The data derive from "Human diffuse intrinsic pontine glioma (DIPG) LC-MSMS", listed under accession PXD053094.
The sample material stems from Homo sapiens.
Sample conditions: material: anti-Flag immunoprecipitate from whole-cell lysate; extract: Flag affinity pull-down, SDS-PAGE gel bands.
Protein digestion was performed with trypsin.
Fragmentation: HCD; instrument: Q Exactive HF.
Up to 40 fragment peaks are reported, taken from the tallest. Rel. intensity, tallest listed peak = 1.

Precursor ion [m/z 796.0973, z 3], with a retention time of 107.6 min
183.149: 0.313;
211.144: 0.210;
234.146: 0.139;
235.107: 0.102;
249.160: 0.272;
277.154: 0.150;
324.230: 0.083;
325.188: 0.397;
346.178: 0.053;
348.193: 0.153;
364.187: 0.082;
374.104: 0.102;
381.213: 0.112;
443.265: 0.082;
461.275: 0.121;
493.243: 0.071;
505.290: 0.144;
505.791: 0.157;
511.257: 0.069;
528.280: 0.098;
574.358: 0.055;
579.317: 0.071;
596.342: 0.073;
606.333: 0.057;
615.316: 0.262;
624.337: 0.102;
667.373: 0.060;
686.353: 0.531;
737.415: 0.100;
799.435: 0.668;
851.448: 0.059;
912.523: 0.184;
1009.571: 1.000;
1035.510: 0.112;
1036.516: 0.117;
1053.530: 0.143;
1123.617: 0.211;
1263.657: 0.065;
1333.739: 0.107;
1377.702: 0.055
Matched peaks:
183.149 → PL-CO internal
211.144 → PL internal
234.146 → y2
235.107 → SF internal
249.160 → a2
277.154 → b2
324.230 → PLL internal
325.188 → PLN internal
346.178 → b3-H2O
348.193 → SFL internal
364.187 → b3
381.213 → y3
461.275 → SFLL internal
493.243 → b4-H2O
505.290 → y9(2+)
505.791 → y9(2+) isotope
511.257 → b4
528.280 → y4
596.342 → a5
606.333 → b5-H2O
615.316 → y5
624.337 → b5
667.373 → y12(2+)
686.353 → y6
737.415 → b6
799.435 → y7
912.523 → y8
1009.571 → y9
1035.510 → b9-H2O
1036.516 → b9-NH3
1053.530 → b9
1123.617 → y10
1263.657 → b11
1333.739 → y12
1377.702 → b12
First choice: LYSFLLNDSPLNPLLASFFSK [near certain]
Mods: none; Formula: C115H172N24O31; Calculated monoisotopic mass: 2385.2620 Da; Precursor error: +3.4 ppm; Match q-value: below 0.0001; Source protein: Serine/threonine-protein phosphatase 6 regulatory subunit 3 (PPP6R3, Q5H9R7); Position in protein: 106-126; Protein's organism: Homo sapiens; Precursor neutral mass: 2385.270 Da; Order taken from the database: L1-Y2, N7-S9, P10-L11, S20-K21